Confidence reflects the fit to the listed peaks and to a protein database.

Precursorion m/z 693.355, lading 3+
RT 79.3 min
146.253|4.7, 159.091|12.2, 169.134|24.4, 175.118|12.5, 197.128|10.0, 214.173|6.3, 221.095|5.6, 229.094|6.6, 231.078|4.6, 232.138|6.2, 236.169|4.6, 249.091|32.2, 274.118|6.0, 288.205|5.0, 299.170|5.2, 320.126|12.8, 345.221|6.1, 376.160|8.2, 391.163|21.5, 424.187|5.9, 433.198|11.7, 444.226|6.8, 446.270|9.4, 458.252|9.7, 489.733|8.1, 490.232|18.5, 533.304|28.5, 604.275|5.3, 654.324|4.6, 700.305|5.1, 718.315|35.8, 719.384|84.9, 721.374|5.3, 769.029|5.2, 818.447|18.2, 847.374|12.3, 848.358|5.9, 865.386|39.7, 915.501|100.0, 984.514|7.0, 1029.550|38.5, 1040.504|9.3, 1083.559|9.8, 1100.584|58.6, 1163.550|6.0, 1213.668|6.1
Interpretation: M[Oxidation]TAAVGGNFIANPVWSTLGR (confidence 99%)
Modifications: oxidation on M1
Elemental formula: C92H144N26O27S
Monoisotopic mass: 2077.0415 Da
Explained intensity: 89%
Cleavages seen: 17 of 19
Organism: Aspergillus brasiliensis
Precursor neutral mass: 2077.043 Da
Order not shown by the fragments: M1-T2
Identified fragments: 159.091 [immonium W]; 169.134 [PV-28 internal]; 175.118 [y1]; 197.128 [PV internal]; 221.095 [a2]; 229.094 [GGN internal]; 231.078 [b2-18]; 232.138 [y2]; 249.091 [b2]; 274.118 [WS internal]; 299.170 [IAN internal]; 320.126 [b3]; 345.221 [y3]; 376.160 [GGNF internal]; 391.163 [b4]; 446.270 [y4]; 458.252 [y8(2+)]; 490.232 [b5]; 533.304 [y5]; 604.275 [b7]; 700.305 [b8-18]; 718.315 [b8]; 719.384 [y6]; 818.447 [y7]; 847.374 [b9-18]; 848.358 [b9-17]; 865.386 [b9]; 915.501 [y8]; 1029.550 [y9]; 1083.559 [y10-17]; 1100.584 [y10]; 1163.550 [b12]; 1213.668 [y11]

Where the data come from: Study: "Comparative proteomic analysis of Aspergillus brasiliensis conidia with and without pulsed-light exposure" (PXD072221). Material from Aspergillus brasiliensis CBS 101740 was analysed. Sample conditions: strain: CBS 101740; material: conidia; treatment: untreated control; dose: 0 J/cm2. The peptides come from proteins digested with trypsin. MS/MS acquired on Q Exactive HF.